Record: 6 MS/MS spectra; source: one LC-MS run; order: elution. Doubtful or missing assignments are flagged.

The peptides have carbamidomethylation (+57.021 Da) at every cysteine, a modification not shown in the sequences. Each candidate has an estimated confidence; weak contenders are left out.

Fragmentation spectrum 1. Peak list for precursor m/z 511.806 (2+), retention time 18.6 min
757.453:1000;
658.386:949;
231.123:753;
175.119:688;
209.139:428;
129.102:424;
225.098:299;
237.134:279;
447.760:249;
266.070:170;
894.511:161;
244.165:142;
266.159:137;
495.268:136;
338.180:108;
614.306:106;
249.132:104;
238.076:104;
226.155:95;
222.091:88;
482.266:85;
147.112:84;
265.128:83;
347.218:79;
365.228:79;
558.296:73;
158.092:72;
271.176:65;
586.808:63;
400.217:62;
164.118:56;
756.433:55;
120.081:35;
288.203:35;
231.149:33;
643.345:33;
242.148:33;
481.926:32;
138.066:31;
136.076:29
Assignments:
  175.119 y1
  658.386 y6
  757.453 y7
  894.511 y8
  447.760 y8^2
  266.159 b2
  365.228 b3
  158.092 y1-NH3
  400.217 y3-NH3
  249.132 b2-NH3
  347.218 b3-H2O
  209.139 HV-CO internal
  237.134 HV internal
  242.148 GAL internal
Match: KHVGALLER (prob. 0.98)
Monoisotopic mass: 1021.6033 Da

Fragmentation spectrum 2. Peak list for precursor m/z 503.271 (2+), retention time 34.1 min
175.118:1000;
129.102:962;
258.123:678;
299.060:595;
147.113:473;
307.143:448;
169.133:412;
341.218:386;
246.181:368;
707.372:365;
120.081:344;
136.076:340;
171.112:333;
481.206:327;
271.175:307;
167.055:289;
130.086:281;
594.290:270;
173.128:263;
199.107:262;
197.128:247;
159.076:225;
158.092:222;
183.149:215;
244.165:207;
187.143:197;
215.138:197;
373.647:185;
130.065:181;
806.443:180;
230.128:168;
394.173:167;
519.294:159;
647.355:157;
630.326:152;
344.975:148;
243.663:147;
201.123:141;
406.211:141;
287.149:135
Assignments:
  147.113 y1
  307.143 y2
  406.211 y3
  519.294 y4
  647.355 y5
  159.076 b2
  129.102 y1-H2O
  130.086 y1-NH3
  630.326 y5-NH3
Match: TGSLQLVCK (prob. 0.99)
Monoisotopic mass: 1004.5325 Da

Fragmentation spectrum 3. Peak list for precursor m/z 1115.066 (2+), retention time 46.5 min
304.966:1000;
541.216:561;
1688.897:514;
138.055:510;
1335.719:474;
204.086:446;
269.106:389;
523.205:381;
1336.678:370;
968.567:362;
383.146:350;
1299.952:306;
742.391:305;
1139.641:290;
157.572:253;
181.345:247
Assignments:
  1335.719 y12
  1688.897 y15
  269.106 b2
  383.146 b3
  541.216 b5
  523.205 b5-H2O
Match: HMNSAPQKPTLLSQATFTEK (prob. 0.60)

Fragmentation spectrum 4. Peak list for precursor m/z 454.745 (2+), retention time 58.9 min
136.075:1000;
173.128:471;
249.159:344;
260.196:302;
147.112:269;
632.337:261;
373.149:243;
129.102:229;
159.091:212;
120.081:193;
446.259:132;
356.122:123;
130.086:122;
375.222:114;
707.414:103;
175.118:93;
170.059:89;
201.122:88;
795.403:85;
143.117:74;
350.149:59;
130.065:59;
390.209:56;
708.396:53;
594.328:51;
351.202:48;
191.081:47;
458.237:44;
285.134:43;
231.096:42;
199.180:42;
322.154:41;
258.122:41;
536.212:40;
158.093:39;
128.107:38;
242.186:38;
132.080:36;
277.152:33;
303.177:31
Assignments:
  147.112 y1
  260.196 y2
  375.222 y3
  446.259 y4
  632.337 y5
  795.403 y6
  277.152 b2
  129.102 y1-H2O
  130.086 y1-NH3
  242.186 y2-H2O
  249.159 a2
  258.122 WA internal
  322.154 YW-CO internal
  350.149 YW internal
  373.149 WAD internal
  536.212 YWAD internal
  136.075 imm Y
  159.091 imm W
Match: LYWADLK (prob. 0.99)
Monoisotopic mass: 907.4804 Da

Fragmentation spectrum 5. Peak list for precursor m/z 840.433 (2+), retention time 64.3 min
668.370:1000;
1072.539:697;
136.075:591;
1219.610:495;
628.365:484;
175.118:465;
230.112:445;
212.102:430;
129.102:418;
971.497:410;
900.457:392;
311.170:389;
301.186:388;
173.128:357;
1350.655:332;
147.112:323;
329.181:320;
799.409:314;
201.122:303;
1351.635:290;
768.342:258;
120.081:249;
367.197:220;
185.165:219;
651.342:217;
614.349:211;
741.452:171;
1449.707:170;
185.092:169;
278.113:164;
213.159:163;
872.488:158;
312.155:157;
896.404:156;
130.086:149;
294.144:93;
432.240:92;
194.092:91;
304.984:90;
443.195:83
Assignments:
  147.112 y1
  432.240 y4
  628.365 y6
  741.452 y7
  872.488 y8
  201.122 b2
  129.102 y1-H2O
  130.086 y1-NH3
  173.128 a2
  136.075 imm Y
Match: SLYNTTQMLPVEGVK (prob. 0.90)
Monoisotopic mass: 1678.8600 Da

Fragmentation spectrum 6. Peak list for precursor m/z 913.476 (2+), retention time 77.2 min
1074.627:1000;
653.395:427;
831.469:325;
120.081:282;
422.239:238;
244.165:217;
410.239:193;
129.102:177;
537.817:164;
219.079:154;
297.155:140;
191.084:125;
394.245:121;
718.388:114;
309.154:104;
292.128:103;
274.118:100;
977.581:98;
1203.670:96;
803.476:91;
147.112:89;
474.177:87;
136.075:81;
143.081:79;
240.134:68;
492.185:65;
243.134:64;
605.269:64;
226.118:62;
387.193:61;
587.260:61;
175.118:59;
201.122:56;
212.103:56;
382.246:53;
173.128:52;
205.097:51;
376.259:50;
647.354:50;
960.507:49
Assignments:
  147.112 y1
  244.165 y2
  653.395 y6
  977.581 y9
  1074.627 y10
  537.817 y10^2
  1203.670 y11
  219.079 b2
  129.102 y1-H2O
  492.185 b5-H2O
  605.269 b6-H2O
  191.084 a2
  173.128 SL-CO internal
  201.122 SL internal
  205.097 FG internal
  212.103 PN internal
  226.118 PQ internal
  243.134 LE internal
  274.118 FGS-H2O internal
  292.128 FGS internal
  297.155 PQA internal
  309.154 PPN internal
  410.239 IPQA internal
  422.239 PPNI internal
  120.081 imm F
Match: SMFGSLEPPNIPQALPK (prob. 0.90)
Monoisotopic mass: 1824.9444 Da

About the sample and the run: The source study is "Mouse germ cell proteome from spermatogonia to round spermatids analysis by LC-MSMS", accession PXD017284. Sampled organism(s): Mus musculus. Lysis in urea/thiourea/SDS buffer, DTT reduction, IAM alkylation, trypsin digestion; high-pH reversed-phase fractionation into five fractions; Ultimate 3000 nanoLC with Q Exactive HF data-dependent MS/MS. Conditions of this sample: material: male germ cells; fraction: fraction 4. Cleavage enzyme: trypsin. Spectra were recorded on Q Exactive HF using HCD fragmentation.